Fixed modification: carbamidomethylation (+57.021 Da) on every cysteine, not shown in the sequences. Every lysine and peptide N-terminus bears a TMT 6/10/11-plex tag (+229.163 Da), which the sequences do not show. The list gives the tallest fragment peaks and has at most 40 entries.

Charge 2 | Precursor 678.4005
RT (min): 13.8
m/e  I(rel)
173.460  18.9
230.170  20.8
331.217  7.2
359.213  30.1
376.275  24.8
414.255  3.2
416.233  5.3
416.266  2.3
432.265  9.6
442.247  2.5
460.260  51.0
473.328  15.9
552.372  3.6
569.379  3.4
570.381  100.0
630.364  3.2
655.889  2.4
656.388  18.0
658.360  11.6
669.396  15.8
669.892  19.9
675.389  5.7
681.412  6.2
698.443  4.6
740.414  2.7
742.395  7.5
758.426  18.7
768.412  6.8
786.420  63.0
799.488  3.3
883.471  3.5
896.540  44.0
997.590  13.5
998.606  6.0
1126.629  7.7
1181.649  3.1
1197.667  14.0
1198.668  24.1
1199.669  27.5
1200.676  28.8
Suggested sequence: ETPTQPPK, very strong
Monoisotopic mass: 1354.7862 Da; Backbone bonds with an ion: 7 of 7; Precursor neutral mass: 1354.786 Da; Stretches of unproven order: none
Fragment annotation:
376.275 y1
473.328 y2
570.381 y3
698.443 y4
799.488 y5
896.540 y6
997.590 y7
359.213 b1
460.260 b2
658.360 b4
786.420 b5
883.471 b6
552.372 y3-H2O
681.412 y4-NH3
442.247 b2-H2O
768.412 b5-H2O
331.217 a1
432.265 a2
630.364 a4
758.426 a5
669.396 p-H2O^2+
669.892 p-NH3^2+
230.170 cleaved tag

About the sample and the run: Species of origin: Homo sapiens. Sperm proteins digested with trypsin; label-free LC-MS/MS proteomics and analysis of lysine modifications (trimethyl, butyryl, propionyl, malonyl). Recorded for this sample: material: sperm from semen; clinical group: normal. Digested with trypsin. Setup: Orbitrap Fusion, HCD.